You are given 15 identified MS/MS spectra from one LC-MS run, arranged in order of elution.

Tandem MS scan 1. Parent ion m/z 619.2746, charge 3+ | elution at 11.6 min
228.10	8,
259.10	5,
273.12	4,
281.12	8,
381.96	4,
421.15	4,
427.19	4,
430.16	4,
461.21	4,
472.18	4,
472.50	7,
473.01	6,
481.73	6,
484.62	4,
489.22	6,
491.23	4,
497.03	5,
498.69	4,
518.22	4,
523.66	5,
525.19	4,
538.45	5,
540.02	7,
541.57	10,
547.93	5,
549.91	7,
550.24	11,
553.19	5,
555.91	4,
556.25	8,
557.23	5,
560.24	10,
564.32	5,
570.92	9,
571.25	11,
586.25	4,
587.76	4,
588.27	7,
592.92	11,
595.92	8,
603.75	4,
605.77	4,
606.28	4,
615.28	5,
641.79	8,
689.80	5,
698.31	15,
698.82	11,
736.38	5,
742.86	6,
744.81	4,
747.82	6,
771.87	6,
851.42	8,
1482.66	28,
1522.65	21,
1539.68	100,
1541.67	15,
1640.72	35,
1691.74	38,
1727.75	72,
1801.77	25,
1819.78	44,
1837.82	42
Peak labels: 1539.68 = y15; 1727.75 = y17; 1640.72 = y16; 1482.66 = y14; 1522.65 = y15-NH3; 698.31 = y13++; 851.42 = y8; 481.73 = y9-H2O++; 689.80 = y13-NH3++; 557.23 = b7-H2O; 736.38 = y7; 259.10 = int GSN; 605.77 = y11++; 273.12 = int SNA
Proposed peptides: {"GASTGSNATEEDGDKSTTK": "90%"}
Monoisotopic mass: 1854.8079 Da
Matched intensity: 42%
Cleavages seen: 8 of 18
Protein match: ATP-dependent clp protease ATP-binding subunit ClpA (clpA, A0A0H3C9D6)
Organism: Caulobacter vibrioides
Measured neutral mass: 1854.802 Da

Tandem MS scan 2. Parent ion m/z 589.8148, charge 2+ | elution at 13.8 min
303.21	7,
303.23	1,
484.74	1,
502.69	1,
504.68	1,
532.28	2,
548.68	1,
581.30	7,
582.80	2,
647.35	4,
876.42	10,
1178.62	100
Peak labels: 1178.62 = p; 876.42 = b7; 581.30 = p-NH3++; 303.21 = y2; 647.35 = b5; 532.28 = y4
Proposed peptides: {"RVYIDNDKR": "90%"}
Monoisotopic mass: 1177.6204 Da
Matched intensity: 95%
Cleavages seen: 2 of 8
Protein match: Uncharacterized protein (CCNA_01929, A0A0H3C938)
Organism: Caulobacter vibrioides
Measured neutral mass: 1177.615 Da

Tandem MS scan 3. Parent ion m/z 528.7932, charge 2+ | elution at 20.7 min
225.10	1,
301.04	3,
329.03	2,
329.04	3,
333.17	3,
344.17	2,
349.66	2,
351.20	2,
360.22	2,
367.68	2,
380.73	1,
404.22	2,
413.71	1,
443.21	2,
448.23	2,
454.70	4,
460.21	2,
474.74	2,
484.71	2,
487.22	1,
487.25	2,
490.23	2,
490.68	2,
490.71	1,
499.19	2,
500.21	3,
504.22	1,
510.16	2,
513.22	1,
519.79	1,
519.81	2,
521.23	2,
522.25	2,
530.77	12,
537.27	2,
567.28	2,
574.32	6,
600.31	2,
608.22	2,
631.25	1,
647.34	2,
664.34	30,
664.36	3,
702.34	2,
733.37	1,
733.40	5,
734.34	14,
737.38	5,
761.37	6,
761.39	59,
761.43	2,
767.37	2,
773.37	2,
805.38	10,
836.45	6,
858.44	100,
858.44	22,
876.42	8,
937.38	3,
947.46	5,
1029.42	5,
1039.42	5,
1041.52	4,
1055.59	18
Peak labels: 761.39 = y6; 664.34 = y5; 858.44 = y7; 490.23 = int PYQT; 567.28 = y4; 519.79 = p-H2O++
Proposed peptides: {"VVPPPYQTR": "95%"}
Monoisotopic mass: 1055.5764 Da
Matched intensity: 28%
Cleavages seen: 4 of 8
Protein match: Endonuclease III (nth, A0A0H3CCN1)
Organism: Caulobacter vibrioides
Measured neutral mass: 1055.572 Da

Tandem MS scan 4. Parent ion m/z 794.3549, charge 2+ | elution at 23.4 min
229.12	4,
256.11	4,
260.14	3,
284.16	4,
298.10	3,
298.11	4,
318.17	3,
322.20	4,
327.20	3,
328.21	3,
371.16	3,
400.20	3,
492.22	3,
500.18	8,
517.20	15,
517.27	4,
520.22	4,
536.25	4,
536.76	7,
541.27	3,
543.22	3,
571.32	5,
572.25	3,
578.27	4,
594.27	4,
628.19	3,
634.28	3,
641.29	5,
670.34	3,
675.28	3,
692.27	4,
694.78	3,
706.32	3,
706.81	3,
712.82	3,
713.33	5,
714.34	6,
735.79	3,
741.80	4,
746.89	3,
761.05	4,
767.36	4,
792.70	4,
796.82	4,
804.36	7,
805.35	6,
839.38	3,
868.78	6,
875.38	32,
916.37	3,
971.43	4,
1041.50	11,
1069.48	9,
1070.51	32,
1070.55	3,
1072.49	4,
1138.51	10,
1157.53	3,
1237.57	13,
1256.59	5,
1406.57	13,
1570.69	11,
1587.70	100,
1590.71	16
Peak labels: 1587.70 = p; 875.38 = y9; 517.20 = b5; 804.36 = y8; 713.33 = b7; 517.27 = y5; 536.25 = y11++; 260.14 = a2
Proposed peptides: {"WTGGDPVAGDDAAEAR": "90%"}
Monoisotopic mass: 1586.6961 Da
Matched intensity: 36%
Cleavages seen: 4 of 15
Protein match: ADP-ribose pyrophosphatase, nudix family (CCNA_03493, A0A0H3CCE5)
Organism: Caulobacter vibrioides
Measured neutral mass: 1586.695 Da

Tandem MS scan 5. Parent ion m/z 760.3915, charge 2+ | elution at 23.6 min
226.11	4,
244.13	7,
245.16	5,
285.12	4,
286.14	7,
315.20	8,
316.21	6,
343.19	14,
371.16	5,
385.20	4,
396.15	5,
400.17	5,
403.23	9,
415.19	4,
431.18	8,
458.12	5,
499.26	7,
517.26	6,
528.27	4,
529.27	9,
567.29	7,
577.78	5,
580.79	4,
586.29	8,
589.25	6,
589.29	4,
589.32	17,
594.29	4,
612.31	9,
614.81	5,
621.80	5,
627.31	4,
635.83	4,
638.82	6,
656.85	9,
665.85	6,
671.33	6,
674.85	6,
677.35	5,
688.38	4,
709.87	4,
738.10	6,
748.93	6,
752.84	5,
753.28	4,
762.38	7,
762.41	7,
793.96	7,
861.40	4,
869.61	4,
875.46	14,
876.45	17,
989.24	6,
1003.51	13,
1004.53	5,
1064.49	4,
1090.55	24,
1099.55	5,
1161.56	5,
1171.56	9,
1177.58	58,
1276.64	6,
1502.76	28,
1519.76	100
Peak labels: 1519.76 = p; 1177.58 = y11; 1090.55 = y10; 589.32 = y5; 875.46 = y8; 343.19 = b4; 1003.51 = y9; 403.23 = y3; 315.20 = a4; 499.26 = b6-H2O; 244.13 = b3; 517.26 = b6; 638.82 = y12++; 1276.64 = y12; 665.85 = y13-NH3++; 1099.55 = b12-H2O; 589.29 = y11++; 627.31 = b7-H2O
Proposed peptides: {"ATAVSSQNTASVLDR": "99%"}
Monoisotopic mass: 1518.7638 Da
Matched intensity: 52%
Cleavages seen: 7 of 14
Protein match: Basal-body rod modification protein FlgD (flgD, A0A0H3C6U8)
Organism: Caulobacter vibrioides
Measured neutral mass: 1518.768 Da

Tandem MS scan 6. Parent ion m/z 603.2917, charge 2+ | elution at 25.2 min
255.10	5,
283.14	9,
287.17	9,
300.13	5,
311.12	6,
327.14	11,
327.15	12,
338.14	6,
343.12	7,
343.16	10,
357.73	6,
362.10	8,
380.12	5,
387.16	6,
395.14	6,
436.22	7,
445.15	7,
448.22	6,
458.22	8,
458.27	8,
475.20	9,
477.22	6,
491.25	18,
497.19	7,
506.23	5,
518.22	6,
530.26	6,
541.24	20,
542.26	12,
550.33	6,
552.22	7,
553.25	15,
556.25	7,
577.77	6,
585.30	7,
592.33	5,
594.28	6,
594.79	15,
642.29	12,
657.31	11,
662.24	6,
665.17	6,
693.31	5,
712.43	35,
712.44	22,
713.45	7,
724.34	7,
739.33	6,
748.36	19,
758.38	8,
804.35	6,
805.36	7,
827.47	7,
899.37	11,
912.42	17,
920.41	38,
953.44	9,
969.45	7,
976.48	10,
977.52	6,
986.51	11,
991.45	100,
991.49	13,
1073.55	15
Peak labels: 991.45 = y10; 920.41 = y9; 748.36 = y7; 491.25 = y5; 594.79 = p-NH3++; 287.17 = y3-H2O; 458.22 = b5; 594.28 = p-H2O++
Proposed peptides: {"TIAGDWAGEASK": "90%"}
Monoisotopic mass: 1204.5724 Da
Matched intensity: 30%
Cleavages seen: 4 of 11
Protein match: Conserved hypothetical cytosolic protein (CCNA_01139, A0A0H3C6K4)
Organism: Caulobacter vibrioides
Measured neutral mass: 1204.569 Da

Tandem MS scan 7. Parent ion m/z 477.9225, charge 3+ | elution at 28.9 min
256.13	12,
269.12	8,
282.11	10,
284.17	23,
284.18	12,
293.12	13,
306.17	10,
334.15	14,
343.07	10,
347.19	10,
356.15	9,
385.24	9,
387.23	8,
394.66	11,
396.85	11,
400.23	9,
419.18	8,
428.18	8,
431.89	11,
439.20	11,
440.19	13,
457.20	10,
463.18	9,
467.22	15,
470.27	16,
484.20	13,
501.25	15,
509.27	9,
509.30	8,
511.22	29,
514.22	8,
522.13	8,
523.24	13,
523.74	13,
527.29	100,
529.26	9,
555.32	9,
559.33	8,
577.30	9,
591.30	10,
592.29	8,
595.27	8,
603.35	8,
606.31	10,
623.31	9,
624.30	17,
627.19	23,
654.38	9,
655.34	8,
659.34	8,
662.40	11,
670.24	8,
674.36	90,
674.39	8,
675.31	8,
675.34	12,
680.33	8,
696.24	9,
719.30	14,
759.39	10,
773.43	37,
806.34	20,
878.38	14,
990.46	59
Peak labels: 527.29 = y5; 674.36 = y6; 773.43 = y7; 284.17 = y2; 470.27 = y4; 457.20 = b5-H2O; 659.34 = b7
Proposed peptides: {"NGTTTALVFGSVHK": "90%"}
Monoisotopic mass: 1430.7518 Da
Matched intensity: 30%
Cleavages seen: 5 of 13
Protein match: Guanine deaminase (CCNA_02699, A0A0H3CCV3)
Organism: Caulobacter vibrioides
Measured neutral mass: 1430.746 Da

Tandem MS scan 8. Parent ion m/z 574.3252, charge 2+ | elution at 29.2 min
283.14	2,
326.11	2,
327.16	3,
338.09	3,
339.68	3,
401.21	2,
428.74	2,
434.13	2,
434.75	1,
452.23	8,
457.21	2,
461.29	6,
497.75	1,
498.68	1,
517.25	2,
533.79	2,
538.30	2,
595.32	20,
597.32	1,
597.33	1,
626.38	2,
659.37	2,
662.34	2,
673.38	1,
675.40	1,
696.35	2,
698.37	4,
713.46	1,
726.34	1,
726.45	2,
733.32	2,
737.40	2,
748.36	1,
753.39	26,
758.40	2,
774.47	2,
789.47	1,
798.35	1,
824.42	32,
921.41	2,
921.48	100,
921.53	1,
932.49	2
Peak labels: 921.48 = y9; 824.42 = y8; 753.39 = y7; 595.32 = y5; 452.23 = y9-H2O++; 339.68 = y6-H2O++; 696.35 = y6; 538.30 = y4
Proposed peptides: {"LIPAGTGSYLR": "99%"}
Monoisotopic mass: 1146.6397 Da
Matched intensity: 75%
Cleavages seen: 6 of 10
Protein match: DNA-directed RNA polymerase subunit beta' (rpoC, Q9AAU1)
Organism: Caulobacter vibrioides
Measured neutral mass: 1146.636 Da

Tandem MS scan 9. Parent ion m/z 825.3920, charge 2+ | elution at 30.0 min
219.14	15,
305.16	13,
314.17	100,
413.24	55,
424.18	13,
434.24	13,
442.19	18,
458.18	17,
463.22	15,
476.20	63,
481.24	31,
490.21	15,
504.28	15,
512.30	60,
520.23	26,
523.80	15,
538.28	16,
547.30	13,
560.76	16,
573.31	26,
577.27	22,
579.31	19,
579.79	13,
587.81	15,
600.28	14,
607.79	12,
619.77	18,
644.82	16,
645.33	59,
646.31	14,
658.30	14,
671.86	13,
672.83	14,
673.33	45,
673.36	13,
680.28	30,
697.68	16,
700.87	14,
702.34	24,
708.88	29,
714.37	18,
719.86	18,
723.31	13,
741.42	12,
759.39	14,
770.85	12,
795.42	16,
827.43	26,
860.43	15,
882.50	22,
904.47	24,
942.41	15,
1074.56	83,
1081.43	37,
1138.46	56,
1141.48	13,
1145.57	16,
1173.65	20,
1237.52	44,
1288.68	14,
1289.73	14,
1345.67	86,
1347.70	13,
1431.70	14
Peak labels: 314.17 = b3; 512.30 = b5; 1138.46 = y11; 413.24 = b4; 1237.52 = y12; 1081.43 = y10; 680.28 = y5
Proposed peptides: {"DVVVVGGGDTAMDC[+57.0215]VR": "90%"}
Monoisotopic mass: 1648.7549 Da
Matched intensity: 24%
Cleavages seen: 5 of 15
Protein match: Glutamate synthase (NADPH) small chain GltD (gltD, A0A0H3CCY2)
Organism: Caulobacter vibrioides
Measured neutral mass: 1648.769 Da

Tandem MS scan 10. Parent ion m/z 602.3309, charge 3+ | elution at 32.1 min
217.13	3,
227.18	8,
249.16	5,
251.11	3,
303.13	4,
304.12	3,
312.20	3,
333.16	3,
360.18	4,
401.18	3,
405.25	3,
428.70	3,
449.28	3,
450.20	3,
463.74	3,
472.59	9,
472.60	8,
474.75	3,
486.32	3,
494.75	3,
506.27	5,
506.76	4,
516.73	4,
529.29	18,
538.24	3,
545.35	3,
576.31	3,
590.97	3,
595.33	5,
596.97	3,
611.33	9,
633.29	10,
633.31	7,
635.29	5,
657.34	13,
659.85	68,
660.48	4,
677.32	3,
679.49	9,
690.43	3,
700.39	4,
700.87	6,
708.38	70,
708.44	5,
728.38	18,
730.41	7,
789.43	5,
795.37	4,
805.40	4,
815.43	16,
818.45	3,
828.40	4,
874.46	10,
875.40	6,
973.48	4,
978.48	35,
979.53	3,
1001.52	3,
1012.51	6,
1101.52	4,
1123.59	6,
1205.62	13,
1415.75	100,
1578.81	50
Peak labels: 1415.75 = y13; 708.38 = y13++; 659.85 = y12++; 1578.81 = y14; 728.38 = y6-H2O; 874.46 = y8; 472.59 = y13+++; 611.33 = y11++; 227.18 = b2; 633.31 = y5; 405.25 = int PPPI
Proposed peptides: {"LIYPPPIHGALGTHYR": "90%"}
Monoisotopic mass: 1803.9784 Da
Matched intensity: 54%
Cleavages seen: 6 of 15
Protein match: Aminobutyraldehyde dehydrogenase (CCNA_03278, A0A0H3CB81)
Organism: Caulobacter vibrioides
Measured neutral mass: 1803.971 Da

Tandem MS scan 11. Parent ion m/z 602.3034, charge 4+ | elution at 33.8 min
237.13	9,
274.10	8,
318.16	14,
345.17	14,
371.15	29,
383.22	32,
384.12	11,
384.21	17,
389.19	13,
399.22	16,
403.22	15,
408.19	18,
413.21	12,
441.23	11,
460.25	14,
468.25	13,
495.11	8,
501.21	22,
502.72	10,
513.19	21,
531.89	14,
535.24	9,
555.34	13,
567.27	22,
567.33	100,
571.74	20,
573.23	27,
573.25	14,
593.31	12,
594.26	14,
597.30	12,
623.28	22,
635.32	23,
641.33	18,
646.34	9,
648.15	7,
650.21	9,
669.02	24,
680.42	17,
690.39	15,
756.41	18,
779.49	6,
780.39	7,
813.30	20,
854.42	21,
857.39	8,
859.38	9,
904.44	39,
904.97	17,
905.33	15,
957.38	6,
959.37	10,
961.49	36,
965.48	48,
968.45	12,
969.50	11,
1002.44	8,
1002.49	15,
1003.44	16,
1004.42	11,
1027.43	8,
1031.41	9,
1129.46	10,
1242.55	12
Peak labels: 567.33 = y5; 904.44 = y16++; 383.22 = y3; 680.42 = y6; 468.25 = b5-H2O; 646.34 = y12++; 779.49 = y7
Proposed peptides: {"LTGDVITYDHPDNADVIAIAHR": "90%"}
Monoisotopic mass: 2405.1975 Da
Matched intensity: 20%
Cleavages seen: 6 of 21
Protein match: Tetratricopeptide repeat family protein (CCNA_00141, A0A0H3C4K3)
Organism: Caulobacter vibrioides
Measured neutral mass: 2405.184 Da

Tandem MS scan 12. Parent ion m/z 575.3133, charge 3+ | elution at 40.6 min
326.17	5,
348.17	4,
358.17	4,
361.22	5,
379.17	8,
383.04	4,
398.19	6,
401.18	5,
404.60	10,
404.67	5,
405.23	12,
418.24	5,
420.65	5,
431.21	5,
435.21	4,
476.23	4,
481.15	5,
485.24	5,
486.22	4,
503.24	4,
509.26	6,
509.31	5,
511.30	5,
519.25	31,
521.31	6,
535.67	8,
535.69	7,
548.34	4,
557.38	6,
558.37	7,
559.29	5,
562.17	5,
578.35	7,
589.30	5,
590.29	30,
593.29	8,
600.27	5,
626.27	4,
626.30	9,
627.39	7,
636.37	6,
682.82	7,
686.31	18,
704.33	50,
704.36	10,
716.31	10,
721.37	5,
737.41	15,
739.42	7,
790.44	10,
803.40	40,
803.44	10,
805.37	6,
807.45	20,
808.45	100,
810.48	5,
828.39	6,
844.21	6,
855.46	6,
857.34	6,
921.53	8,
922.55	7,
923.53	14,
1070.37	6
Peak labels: 808.45 = b8; 704.33 = y7; 803.40 = y8; 519.25 = y5; 590.29 = y6; 737.41 = b7; 803.44 = y16-NH3++; 790.44 = b8-H2O; 921.53 = b9; 593.29 = y12-NH3++; 636.37 = int PLPLSQ
Proposed peptides: {"TPLPLSQAIVNADGTAR": "90%"}
Monoisotopic mass: 1722.9264 Da
Matched intensity: 47%
Cleavages seen: 6 of 16
Protein match: Xaa-pro aminopeptidase (CCNA_01593, A0A0H3C8H0)
Organism: Caulobacter vibrioides
Measured neutral mass: 1722.918 Da

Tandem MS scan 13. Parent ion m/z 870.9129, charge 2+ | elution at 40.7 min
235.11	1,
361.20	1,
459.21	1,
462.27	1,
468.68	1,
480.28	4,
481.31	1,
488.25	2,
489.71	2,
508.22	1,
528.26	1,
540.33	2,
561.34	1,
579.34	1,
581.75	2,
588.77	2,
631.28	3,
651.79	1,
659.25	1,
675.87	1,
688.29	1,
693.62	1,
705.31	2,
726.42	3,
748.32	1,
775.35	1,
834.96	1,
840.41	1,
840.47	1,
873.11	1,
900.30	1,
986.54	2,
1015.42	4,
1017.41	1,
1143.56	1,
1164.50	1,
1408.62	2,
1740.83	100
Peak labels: 1740.83 = p; 480.28 = y4; 1015.42 = b8; 726.42 = y6; 631.28 = b10++; 581.75 = b9++; 1408.62 = b11; 508.22 = b8++; 688.29 = b5; 561.34 = y5-H2O; 748.32 = b12++; 462.27 = y4-H2O; 579.34 = y5
Proposed peptides: {"WRDETPDDFVFSVK": "90%"}
Monoisotopic mass: 1739.8155 Da
Matched intensity: 79%
Cleavages seen: 6 of 13
Protein match: DUF72 domain-containing protein (CCNA_03207, A0A0H3CBQ6)
Organism: Caulobacter vibrioides
Measured neutral mass: 1739.811 Da

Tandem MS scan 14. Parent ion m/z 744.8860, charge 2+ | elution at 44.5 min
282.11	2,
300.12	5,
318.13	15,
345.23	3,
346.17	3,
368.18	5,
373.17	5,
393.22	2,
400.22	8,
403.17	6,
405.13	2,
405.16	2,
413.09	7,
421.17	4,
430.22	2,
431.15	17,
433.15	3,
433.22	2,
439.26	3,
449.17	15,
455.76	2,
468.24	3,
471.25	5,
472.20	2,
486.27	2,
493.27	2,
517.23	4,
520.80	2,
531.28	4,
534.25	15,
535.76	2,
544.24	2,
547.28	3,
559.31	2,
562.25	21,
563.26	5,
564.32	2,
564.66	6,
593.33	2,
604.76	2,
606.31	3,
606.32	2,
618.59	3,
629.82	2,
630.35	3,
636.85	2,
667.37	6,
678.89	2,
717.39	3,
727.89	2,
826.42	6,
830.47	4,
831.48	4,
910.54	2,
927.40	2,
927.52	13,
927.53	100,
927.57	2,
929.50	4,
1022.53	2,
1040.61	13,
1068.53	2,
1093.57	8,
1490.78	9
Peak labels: 927.53 = y9; 562.25 = b5; 431.15 = b4-H2O; 318.13 = b3; 449.17 = b4; 1040.61 = y10; 300.12 = b3-H2O; 373.17 = int SAVD; 831.48 = y8 13C; 830.47 = y8; 421.17 = a4; 717.39 = y7; 630.35 = y6; 345.23 = y3; 559.31 = y5; 636.85 = y12++; 520.80 = y10++; 544.24 = b5-H2O
Proposed peptides: {"TDTMIPLSAVDAVR": "99%"}
Monoisotopic mass: 1487.7654 Da
Matched intensity: 55%
Cleavages seen: 9 of 13
Protein match: Carboxymethylenebutenolidase (CCNA_00510, A0A0H3C5K6)
Organism: Caulobacter vibrioides
Measured neutral mass: 1487.757 Da

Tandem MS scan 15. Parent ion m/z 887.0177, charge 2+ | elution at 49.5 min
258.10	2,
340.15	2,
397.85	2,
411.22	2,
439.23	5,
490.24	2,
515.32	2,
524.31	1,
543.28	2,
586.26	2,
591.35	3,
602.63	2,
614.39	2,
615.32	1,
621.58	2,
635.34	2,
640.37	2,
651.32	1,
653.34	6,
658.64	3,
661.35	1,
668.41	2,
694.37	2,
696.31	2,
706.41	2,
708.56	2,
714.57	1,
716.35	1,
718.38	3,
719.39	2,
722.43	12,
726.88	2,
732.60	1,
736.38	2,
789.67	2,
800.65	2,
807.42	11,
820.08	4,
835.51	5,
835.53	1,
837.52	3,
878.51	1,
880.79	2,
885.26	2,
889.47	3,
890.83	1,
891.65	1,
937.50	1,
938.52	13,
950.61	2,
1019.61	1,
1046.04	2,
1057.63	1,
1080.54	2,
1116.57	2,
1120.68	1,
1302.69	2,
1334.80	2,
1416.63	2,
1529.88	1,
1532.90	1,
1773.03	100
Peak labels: 1773.03 = p; 938.52 = b9; 722.43 = y7; 807.42 = b8-H2O; 653.34 = b6; 835.51 = y8; 1334.80 = y13; 340.15 = b3; 736.38 = b7-H2O; 635.34 = b6-H2O; 878.51 = p-NH3++; 1529.88 = b15; 1120.68 = y11
Proposed peptides: {"[-17.0265]-QDIVITTALIPGRPAPK": "90%"}
Monoisotopic mass: 1772.0196 Da
Matched intensity: 62%
Cleavages seen: 6 of 16
Protein match: NAD(P) transhydrogenase subunit alpha part 1 (CCNA_03414, A0A0H3CC88)
Organism: Caulobacter vibrioides
Measured neutral mass: 1772.021 Da

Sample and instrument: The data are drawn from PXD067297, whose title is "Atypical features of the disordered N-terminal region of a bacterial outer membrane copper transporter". The origin of the sample is Caulobacter vibrioides NA1000. Proteins were proteolysed with trypsin. Instrument | timsTOF Pro.